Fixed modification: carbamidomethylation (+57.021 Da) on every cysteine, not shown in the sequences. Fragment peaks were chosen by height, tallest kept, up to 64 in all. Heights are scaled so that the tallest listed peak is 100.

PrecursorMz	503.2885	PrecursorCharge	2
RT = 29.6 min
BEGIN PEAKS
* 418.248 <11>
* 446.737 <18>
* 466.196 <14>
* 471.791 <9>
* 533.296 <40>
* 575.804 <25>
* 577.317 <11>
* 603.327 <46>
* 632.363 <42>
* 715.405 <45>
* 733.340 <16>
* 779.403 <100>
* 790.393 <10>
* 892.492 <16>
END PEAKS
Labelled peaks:
y5: 533.296
y6: 632.363
y7: 779.403
y8: 892.492
y7-CH4SO: 715.405
Call: IIM(+15.99)VGDTLK
Est. probability: 0.99
Also possible: none found
Mods: oxidation on M3 | Theoretical neutral mass: 1004.5576 Da | Precursor mass error: +4.8 ppm | Matched intensity: 60% | Cleavages seen: 4 of 8 | Precursor neutral mass: 1004.562 Da

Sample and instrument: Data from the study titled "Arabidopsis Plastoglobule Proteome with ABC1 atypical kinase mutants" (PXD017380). The sample was obtained from Arabidopsis thaliana. Recorded for this sample: strain: Col-0; time: 2.5 weeks growth; medium: soil, 16 hour photoperiod. The proteins had been digested by trypsin. Acquired on Q Exactive.